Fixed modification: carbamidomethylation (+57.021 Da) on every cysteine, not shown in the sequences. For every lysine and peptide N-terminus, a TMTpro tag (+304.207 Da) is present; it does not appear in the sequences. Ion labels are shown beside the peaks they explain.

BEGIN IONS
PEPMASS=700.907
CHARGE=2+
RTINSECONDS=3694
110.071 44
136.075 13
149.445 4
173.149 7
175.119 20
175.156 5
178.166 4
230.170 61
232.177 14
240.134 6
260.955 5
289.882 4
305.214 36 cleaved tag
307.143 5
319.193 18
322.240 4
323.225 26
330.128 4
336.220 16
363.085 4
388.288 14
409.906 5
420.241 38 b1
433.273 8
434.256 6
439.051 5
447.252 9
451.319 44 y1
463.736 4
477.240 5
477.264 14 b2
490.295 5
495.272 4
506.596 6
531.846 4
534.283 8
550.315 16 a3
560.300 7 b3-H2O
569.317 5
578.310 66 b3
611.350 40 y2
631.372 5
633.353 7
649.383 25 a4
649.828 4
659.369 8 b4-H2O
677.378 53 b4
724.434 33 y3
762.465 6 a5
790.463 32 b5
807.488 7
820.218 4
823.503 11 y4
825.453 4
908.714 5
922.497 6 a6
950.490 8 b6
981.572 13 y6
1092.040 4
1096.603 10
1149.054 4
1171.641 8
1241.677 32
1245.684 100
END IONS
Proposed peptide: DGTVLCK - firm
PTMs: only the fixed ones | Formula: C48[13C]14H107N11[15N]4O18S | Intensity explained: 45% | Bonds covered: 6 of 6 | Precursor neutral mass: 1399.799 Da | Order not shown by the fragments: none

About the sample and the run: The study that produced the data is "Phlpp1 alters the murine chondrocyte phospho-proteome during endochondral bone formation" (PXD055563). Derived from Mus musculus. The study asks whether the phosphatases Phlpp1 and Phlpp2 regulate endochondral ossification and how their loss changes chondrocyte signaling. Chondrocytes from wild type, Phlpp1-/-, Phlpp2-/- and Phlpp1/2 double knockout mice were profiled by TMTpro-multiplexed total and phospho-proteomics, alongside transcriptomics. The digesting enzyme was trypsin. Mass spectrometer: Orbitrap Fusion Lumos.